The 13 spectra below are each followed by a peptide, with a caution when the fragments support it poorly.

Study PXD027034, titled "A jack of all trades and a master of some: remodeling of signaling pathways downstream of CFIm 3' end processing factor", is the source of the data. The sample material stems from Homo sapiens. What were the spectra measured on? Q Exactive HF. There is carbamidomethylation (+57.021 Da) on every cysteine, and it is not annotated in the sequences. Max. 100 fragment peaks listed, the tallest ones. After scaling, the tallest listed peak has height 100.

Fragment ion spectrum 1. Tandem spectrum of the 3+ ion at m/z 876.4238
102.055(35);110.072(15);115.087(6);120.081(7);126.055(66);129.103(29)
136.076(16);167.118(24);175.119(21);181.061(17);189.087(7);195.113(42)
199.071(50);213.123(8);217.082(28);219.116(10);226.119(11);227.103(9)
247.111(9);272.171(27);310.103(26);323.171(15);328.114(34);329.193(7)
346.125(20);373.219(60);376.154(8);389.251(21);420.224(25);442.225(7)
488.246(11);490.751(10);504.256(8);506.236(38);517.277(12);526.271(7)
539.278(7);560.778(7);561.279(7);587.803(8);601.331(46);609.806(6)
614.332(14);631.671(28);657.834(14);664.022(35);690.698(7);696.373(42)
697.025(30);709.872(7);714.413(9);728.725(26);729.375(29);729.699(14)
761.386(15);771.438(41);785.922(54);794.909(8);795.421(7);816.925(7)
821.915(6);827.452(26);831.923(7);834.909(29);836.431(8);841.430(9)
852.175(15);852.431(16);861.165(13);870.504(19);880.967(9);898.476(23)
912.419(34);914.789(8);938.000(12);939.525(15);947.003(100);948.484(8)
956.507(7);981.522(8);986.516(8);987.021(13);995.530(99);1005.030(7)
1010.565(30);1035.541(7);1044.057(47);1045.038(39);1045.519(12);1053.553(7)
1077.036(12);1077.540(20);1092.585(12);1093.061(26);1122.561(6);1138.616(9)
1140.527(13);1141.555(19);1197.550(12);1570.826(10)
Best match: [+42.0106]-SSEPPPPPQPPTHQAS[+79.9663]VGLLDTPR
Reliability: 0.99
Formula: C112H176N31O40P
Matched intensity: 51%
Bonds covered: 11 of 23
Order taken from the database: S1-S2, P4-Q9, P10-S16
Identified fragments:
102.055	a1
110.072	imm H
167.118	int PP-CO
175.119	y1
189.087	a2
195.113	int PP
199.071	b2-H2O
217.082	b2
226.119	int PQ
227.103	int EP
272.171	y2
323.171	int PPQ
328.114	b3-H2O
346.125	b3
373.219	y3
420.224	int PPPQ
488.246	y4
517.277	int PPPPQ
561.279	int PPTHQ
601.331	y5
614.332	int PPPPPQ
714.413	y6
761.386	y21+++
771.438	y7
785.922	y15-H3PO4++
834.909	y15++
870.504	y8
898.476	y17-H3PO4++
939.525	y9-H3PO4
947.003	y18-H3PO4++
995.530	y19-H3PO4++
1010.565	y10-H3PO4
1044.057	y20-H3PO4++
1092.585	y21-H3PO4++
1138.616	y11-H3PO4
1570.826	y15-H3PO4

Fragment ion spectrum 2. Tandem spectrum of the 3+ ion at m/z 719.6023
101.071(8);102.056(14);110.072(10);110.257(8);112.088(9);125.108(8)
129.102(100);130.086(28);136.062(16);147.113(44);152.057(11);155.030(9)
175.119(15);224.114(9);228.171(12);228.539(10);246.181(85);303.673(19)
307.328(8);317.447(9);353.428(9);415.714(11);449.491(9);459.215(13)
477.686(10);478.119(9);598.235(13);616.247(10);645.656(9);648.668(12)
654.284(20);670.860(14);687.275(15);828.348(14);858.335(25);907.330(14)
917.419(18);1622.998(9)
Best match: not identified

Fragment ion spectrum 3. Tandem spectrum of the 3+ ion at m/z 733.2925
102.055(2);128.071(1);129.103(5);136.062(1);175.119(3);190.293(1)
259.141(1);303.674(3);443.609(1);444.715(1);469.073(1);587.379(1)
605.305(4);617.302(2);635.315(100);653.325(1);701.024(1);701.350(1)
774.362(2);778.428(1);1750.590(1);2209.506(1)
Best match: unknown

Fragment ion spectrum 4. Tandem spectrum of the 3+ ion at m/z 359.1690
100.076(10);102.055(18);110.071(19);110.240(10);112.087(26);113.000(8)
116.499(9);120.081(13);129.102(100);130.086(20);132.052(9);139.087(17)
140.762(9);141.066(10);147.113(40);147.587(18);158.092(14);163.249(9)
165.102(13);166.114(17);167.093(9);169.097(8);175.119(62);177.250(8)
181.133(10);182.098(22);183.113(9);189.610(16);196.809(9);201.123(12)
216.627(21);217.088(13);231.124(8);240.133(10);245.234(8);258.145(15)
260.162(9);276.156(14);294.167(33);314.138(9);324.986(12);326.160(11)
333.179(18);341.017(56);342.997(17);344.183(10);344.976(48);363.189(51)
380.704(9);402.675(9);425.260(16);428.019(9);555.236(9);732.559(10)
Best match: no peptide assigned

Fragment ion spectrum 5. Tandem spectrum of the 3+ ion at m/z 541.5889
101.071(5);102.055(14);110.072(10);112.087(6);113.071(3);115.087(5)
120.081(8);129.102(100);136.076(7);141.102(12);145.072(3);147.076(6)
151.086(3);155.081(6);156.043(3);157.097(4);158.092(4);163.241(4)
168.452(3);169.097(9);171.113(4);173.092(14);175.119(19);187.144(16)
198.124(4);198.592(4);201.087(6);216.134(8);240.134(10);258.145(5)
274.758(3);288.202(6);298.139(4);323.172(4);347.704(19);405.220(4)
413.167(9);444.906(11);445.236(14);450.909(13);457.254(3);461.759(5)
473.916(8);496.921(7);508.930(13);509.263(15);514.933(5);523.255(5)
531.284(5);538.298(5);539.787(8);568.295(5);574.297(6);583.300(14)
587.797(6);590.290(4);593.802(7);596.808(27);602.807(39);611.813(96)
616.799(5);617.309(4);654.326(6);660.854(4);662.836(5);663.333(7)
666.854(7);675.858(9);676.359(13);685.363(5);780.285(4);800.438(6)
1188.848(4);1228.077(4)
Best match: SSKGSS[+79.9663]SLDRLYSR
Reliability: 0.50
Alternatives: SSKGSSS[+79.9663]LDRLYSR 0.35; SSKGS[+79.9663]SSLDRLYSR 0.10
The fragments leave the site open.
Identified fragments (first sequence):
112.087	imm R-NH3
136.076	imm Y
147.076	a2
158.092	y1-NH3
175.119	y1
347.704	y5++
405.220	y6++
461.759	y7++
508.930	precursor-H3PO4+++
509.263	precursor-H3PO4+++ iso1
538.298	y4
539.787	y9-H3PO4++
583.300	y10-H3PO4++
611.813	y11-H3PO4++

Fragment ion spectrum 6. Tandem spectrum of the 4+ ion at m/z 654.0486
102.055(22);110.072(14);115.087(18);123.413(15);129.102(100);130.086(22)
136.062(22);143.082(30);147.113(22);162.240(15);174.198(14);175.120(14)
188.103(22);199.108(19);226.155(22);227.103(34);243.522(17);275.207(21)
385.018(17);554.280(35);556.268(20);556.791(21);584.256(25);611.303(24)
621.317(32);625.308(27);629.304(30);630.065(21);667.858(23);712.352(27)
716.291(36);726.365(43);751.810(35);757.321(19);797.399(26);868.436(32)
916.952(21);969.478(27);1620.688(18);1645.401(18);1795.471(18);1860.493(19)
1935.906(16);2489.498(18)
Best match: unknown

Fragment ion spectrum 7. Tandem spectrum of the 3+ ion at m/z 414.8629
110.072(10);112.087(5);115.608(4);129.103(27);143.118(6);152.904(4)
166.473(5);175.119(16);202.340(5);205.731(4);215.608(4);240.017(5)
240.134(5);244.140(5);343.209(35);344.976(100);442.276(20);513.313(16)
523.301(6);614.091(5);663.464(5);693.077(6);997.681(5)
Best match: SEKDTAAVVS[+79.9663]R
Reliability: 0.99
Formula: C47H84N15O22P
Matched intensity: 32%
Bonds covered: 1 of 10
Order taken from the database: S1-S10
Identified fragments:
112.087	imm R-NH3
175.119	y1
244.140	y2-H3PO4
343.209	y3-H3PO4
442.276	y4-H3PO4
513.313	y5-H3PO4

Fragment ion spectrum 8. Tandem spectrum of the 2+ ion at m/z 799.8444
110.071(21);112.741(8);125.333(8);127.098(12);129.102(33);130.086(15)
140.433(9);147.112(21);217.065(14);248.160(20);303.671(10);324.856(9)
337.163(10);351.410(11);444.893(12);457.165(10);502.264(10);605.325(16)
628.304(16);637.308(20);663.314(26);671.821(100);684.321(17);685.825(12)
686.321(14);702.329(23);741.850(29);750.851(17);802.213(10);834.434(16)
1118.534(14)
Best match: unidentified

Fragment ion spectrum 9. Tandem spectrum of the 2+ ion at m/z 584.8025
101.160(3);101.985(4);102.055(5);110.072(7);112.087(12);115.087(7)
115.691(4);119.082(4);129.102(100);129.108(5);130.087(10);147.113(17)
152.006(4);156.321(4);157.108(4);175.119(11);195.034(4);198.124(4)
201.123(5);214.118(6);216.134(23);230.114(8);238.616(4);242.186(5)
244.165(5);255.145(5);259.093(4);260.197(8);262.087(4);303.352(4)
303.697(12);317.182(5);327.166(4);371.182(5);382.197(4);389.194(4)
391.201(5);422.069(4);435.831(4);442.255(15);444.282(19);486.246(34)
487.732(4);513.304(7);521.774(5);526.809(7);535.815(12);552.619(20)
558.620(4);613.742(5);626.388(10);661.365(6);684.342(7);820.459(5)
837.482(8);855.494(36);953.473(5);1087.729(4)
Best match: SKTQLS[+79.9663]PSIK
Reliability: 0.99
Formula: C47H86N13O19P
Matched intensity: 48%
Bonds covered: 5 of 9
Order taken from the database: S1-K2, Q4-S6, P7-S8
Identified fragments:
129.102	y1-H2O
130.087	y1-NH3
147.113	y1
198.124	b2-H2O
216.134	b2
242.186	y2-H2O
260.197	y2
317.182	b3
444.282	y4
513.304	y5-H3PO4
535.815	precursor-H3PO4++
626.388	y6-H3PO4
855.494	y8-H3PO4
953.473	y8

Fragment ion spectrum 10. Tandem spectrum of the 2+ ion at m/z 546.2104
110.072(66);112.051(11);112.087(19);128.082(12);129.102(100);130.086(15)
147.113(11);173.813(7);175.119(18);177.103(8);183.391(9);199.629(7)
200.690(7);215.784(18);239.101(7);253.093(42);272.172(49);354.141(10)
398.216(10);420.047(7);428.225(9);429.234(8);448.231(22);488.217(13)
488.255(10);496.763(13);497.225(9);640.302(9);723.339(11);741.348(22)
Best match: HDTPDSS[+79.9663]PR
Reliability: 0.90
Alternatives: HDTPDS[+79.9663]SPR 0.10
The fragments leave the site open.
Formula: C40H63N14O20P
Matched intensity: 45%
Bonds covered: 4 of 8
Order taken from the database: H1-D2, P4-S7
Identified fragments (first sequence):
110.072	imm H
112.087	imm R-NH3
175.119	y1
253.093	b2
272.172	y2
354.141	b3
428.225	y4-H3PO4
497.225	precursor-H3PO4++
640.302	y6-H3PO4
741.348	y7-H3PO4

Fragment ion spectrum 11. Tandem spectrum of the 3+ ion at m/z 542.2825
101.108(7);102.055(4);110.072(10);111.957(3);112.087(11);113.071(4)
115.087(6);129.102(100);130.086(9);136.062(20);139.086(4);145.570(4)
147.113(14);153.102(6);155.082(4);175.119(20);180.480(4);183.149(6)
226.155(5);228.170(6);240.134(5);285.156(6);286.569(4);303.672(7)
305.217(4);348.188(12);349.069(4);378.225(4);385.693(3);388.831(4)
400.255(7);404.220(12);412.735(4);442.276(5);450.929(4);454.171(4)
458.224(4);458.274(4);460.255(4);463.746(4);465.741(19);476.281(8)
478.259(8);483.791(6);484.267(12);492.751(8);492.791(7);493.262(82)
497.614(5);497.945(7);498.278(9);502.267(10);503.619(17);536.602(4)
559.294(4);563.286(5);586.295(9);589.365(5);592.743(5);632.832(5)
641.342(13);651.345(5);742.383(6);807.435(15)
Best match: none found

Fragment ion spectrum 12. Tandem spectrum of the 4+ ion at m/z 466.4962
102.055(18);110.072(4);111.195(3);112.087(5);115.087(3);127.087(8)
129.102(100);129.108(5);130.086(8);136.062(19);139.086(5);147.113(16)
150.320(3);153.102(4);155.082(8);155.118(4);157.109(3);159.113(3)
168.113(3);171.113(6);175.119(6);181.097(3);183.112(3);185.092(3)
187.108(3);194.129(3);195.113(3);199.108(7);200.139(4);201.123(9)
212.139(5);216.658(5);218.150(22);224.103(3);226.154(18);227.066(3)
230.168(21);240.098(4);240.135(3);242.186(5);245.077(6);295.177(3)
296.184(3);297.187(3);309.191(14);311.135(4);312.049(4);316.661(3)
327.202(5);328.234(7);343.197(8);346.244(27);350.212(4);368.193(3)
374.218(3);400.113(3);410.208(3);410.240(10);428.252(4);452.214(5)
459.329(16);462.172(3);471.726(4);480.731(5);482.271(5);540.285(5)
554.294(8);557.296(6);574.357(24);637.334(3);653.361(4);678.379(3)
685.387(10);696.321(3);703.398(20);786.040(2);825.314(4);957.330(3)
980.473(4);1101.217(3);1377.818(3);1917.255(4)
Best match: TPKT[+79.9663]PKGPSSVEDIKAK
Reliability: 0.65
Alternatives: TPKTPKGPS[+79.9663]SVEDIKAK 0.15; T[+79.9663]PKTPKGPSSVEDIKAK 0.10; TPKTPKGPSS[+79.9663]VEDIKAK 0.10
The fragments leave the site open.
Identified fragments (first sequence):
102.055	imm E
129.102	y1-H2O
130.086	y1-NH3
147.113	y1
171.113	a2
181.097	b2-H2O
199.108	b2
200.139	y2-H2O
201.123	y2-NH3
218.150	y2
230.168	y4++
309.191	b3-H2O
327.202	b3
328.234	y3-H2O
343.197	y6-H2O++
346.244	y3
410.240	b4-H3PO4
428.252	int DIKA
459.329	y4
482.271	b10-H3PO4++
554.294	int PKGPSS
557.296	y11-NH3++
574.357	y5
678.379	y13++
685.387	y6-H2O
703.398	y6

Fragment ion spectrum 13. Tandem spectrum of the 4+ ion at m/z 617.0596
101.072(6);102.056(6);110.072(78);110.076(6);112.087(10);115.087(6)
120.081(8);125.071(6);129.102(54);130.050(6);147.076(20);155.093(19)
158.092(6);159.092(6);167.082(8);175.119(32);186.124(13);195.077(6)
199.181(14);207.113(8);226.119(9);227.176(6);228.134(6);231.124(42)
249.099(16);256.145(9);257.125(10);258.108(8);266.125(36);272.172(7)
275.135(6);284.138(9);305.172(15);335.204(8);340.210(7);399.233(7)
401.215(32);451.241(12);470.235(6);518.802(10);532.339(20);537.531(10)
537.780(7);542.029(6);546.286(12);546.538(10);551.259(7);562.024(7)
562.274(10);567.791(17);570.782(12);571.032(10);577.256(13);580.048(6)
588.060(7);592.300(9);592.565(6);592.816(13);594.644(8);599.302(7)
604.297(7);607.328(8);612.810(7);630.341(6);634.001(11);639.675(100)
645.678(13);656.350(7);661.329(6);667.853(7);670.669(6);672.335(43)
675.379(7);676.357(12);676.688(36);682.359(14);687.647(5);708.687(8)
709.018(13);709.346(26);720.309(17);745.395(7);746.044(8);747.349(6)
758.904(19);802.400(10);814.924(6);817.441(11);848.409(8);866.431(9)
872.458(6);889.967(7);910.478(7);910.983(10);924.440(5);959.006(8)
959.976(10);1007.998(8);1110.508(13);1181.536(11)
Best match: GKHQPWQSPERPLSRLS[+79.9663]PER
Reliability: 0.95
Formula: C104H166N35O33P
Matched intensity: 32%
Bonds covered: 9 of 19
Order taken from the database: G1-K2, H3-Q4, P5-W6, S8-R11, P12-L13, R15-S17, P18-E19
Identified fragments:
101.072	imm Q
102.056	imm E
110.072	imm H
112.087	imm R-NH3
158.092	y1-NH3
159.092	imm W
175.119	y1
186.124	b2
305.172	b3-H2O
401.215	y3
451.241	b4
470.235	y4-H3PO4
518.802	y9-H3PO4++
567.791	y9++
570.782	y18++++
571.032	y18++++ iso1
592.565	precursor-H3PO4++++
592.816	precursor-H3PO4++++ iso1
612.810	precursor-NH3++++
672.335	y16+++
802.400	y13++
814.924	b14++
817.441	y14-H3PO4++
866.431	y14++
910.478	y15-H3PO4++
910.983	y15-H3PO4++ iso1
924.440	y7
959.006	y16-H3PO4++
1007.998	y16++